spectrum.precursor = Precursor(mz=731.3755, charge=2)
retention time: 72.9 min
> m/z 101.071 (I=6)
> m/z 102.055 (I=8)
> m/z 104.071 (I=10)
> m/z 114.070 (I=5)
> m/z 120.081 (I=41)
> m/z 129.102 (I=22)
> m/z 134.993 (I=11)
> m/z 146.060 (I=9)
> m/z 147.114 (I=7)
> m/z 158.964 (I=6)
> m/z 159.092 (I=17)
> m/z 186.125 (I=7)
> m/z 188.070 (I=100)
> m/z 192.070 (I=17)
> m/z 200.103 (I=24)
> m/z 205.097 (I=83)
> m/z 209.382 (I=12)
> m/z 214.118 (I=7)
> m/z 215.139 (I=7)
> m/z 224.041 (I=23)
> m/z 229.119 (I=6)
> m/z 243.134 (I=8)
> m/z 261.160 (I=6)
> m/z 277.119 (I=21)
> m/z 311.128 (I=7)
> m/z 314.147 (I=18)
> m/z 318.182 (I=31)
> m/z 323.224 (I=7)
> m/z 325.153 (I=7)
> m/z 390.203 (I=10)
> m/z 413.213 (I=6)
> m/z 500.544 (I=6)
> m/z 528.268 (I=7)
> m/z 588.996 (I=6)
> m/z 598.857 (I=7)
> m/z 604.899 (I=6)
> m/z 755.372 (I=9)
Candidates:
- AQNVGGEVLFELW (prob. 99%)
Modified residues: none | Molecular formula: C68H100N16O20 | Monoisotopic mass: 1460.7300 Da | Precursor mass error: +4.4 ppm | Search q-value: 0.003 | Taxon: Desulfovibrio ferrophilus | Order not shown by the fragments: A1-Q2, G5-V8, L9-E11
Fragment annotation: 205.10 is y1, 120.08 is imm. F, 318.18 is y2, 200.10 is b2, 314.15 is b3, 159.09 is imm. W, 390.20 is internal-LFE, 755.37 is b8, 102.06 is imm. E, 214.12 is internal-VGG, 101.07 is imm. Q, 413.21 is b4

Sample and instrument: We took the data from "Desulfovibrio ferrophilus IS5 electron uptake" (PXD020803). The sample is from Desulfovibrio ferrophilus. Recorded for this sample: strain: IS5; material: whole cells. Protease: trypsin. The instrument in this experiment was Q Exactive HF.